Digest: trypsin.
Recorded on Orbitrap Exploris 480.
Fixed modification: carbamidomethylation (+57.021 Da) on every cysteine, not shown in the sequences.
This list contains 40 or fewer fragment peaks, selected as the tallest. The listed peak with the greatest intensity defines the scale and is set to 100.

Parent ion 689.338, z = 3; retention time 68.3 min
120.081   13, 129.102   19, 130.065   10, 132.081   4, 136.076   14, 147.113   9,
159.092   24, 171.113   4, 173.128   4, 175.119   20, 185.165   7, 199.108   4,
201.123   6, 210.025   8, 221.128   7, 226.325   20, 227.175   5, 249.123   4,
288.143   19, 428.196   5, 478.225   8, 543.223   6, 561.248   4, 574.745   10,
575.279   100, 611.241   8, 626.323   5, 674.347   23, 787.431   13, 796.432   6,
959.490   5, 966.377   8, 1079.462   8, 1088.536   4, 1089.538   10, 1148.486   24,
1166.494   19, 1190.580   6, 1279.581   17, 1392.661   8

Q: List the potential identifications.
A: SGVDDHPEELSLLVPTSDR, probability 99%

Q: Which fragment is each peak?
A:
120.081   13 unassigned, 129.102   19 unassigned, 130.065   10 unassigned, 132.081   4 unassigned, 136.076   14 unassigned, 147.113   9 unassigned,
159.092   24 unassigned, 171.113   4 internal-PT-CO, 173.128   4 internal-LS-CO, 175.119   20 y1, 185.165   7 unassigned, 199.108   4 internal-PT,
201.123   6 internal-LS, 210.025   8 unassigned, 221.128   7 unassigned, 226.325   20 unassigned, 227.175   5 internal-LL, 249.123   4 unassigned,
288.143   19 y5^2, 428.196   5 unassigned, 478.225   8 y4, 543.223   6 unassigned, 561.248   4 unassigned, 574.745   10 b11-H2O^2,
575.279   100 y5, 611.241   8 b6, 626.323   5 unassigned, 674.347   23 y6, 787.431   13 y7, 796.432   6 unassigned,
959.490   5 unassigned, 966.377   8 b9, 1079.462   8 b10, 1088.536   4 unassigned, 1089.538   10 unassigned, 1148.486   24 b11-H2O,
1166.494   19 b11, 1190.580   6 unassigned, 1279.581   17 b12, 1392.661   8 b13